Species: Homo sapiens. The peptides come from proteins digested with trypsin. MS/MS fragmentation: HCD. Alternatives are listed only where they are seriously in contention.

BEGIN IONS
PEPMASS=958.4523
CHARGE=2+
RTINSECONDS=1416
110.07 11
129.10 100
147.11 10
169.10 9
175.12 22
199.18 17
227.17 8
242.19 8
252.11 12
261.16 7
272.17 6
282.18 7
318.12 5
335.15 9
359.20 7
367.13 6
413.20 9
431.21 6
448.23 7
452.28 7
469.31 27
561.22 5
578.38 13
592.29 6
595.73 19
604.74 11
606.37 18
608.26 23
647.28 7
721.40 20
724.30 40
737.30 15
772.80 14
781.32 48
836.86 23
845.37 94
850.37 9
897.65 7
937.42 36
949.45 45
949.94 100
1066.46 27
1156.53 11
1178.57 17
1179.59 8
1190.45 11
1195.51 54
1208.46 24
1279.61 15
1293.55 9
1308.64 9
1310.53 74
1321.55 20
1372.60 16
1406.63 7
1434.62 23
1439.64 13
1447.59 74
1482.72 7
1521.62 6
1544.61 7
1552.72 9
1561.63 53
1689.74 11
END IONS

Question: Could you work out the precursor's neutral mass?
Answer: With 1.00728 as the proton mass, (m/z − 1.00728) × 2 = 1914.890 Da.

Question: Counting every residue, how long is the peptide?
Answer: A total of 15 residues.

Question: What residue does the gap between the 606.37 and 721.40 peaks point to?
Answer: The gap equals 115.03 and corresponds to aspartate (D), which has a residue mass of 115.03.

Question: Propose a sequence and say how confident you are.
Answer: LLKNHDEESLEC[Carbamidomethyl]LC[Carbamidomethyl]R - very strong

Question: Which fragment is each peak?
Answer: [(175.12, "y1"), (335.15, "y2"), (448.23, "y3"), (608.26, "y4"), (737.30, "y5"), (937.42, "y7"), (1066.46, "y8"), (1195.51, "y9"), (1310.53, "y10"), (1447.59, "y11"), (724.30, "y11^2"), (1561.63, "y12"), (781.32, "y12^2"), (1689.74, "y13"), (845.37, "y13^2"), (227.17, "b2"), (469.31, "b4"), (606.37, "b5"), (721.40, "b6"), (1179.59, "b10"), (1308.64, "b11"), (318.12, "y2-NH3"), (1544.61, "y12-NH3"), (772.80, "y12-NH3^2"), (836.86, "y13-NH3^2"), (452.28, "b4-NH3"), (199.18, "a2"), (578.38, "a5"), (949.45, "parent-H2O^2"), (949.94, "parent-NH3^2"), (242.19, "internal-LK"), (252.11, "internal-NH"), (367.13, "internal-NHD"), (110.07, "imm. H")]